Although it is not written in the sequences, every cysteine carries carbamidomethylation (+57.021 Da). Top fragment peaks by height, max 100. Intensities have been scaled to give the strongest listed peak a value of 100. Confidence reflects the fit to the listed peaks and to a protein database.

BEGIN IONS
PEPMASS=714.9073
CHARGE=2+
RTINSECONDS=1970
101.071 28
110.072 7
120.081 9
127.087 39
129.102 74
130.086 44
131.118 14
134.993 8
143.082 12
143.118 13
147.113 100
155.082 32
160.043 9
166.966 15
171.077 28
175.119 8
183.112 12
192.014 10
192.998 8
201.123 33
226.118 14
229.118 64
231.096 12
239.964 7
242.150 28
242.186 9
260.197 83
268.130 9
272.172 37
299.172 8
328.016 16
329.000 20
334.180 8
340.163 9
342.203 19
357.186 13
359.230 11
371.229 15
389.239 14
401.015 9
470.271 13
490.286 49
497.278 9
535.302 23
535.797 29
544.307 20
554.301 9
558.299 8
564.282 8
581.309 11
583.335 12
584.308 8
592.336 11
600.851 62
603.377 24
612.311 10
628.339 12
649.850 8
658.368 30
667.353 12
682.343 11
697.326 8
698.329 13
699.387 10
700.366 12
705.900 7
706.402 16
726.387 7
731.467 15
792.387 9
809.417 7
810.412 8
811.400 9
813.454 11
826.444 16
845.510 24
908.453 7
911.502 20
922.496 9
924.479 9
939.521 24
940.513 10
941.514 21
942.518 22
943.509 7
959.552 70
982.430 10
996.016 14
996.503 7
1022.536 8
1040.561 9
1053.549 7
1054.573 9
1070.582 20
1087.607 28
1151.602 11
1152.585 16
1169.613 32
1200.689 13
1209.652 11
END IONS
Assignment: LDLQNNKITEIK
How sure: 0.99
Could also be: none
Calculated mass: 1427.7984 Da
Cleavages seen: 11 of 11
Taxon: Homo sapiens
Measured neutral mass: 1427.800 Da
Cleavage: one end was not made by the enzyme
Fragment ions: Q immonium 101.071, y1-H2O 129.102, y1-NH3 130.086, y1 147.113, a2 201.123, b2 229.118, int. TE 231.096, int. LQ 242.150, y2-H2O 242.186, y2 260.197, b3 342.203, int. NNK 357.186, y3-H2O 371.229, y3 389.239, b8^2 470.271, y4 490.286, y9-H2O^2 535.302, y9-NH3^2 535.797, y9^2 544.307, b5 584.308, y10-NH3^2 592.336, y10^2 600.851, y5 603.377, y11-NH3^2 649.850, y11^2 658.368, p-H2O^2 705.900, p-NH3^2 706.402, y6 731.467, b7-NH3 809.417, b7 826.444, y7 845.510, b8-NH3 922.496, b8 939.521, y8-NH3 942.518, y8 959.552, b9 1040.561, y9-NH3 1070.582, y9 1087.607, b10-H2O 1151.602, b10-NH3 1152.585, b10 1169.613, y10 1200.689

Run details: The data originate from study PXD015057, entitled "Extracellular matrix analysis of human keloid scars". The specimen is from Homo sapiens. Experimental condition: material: dermis (de-epithelialized skin); extract: 4 M guanidine hydrochloride (integral ECM fraction). Proteolysis was carried out with trypsin. Instrument used: Q Exactive.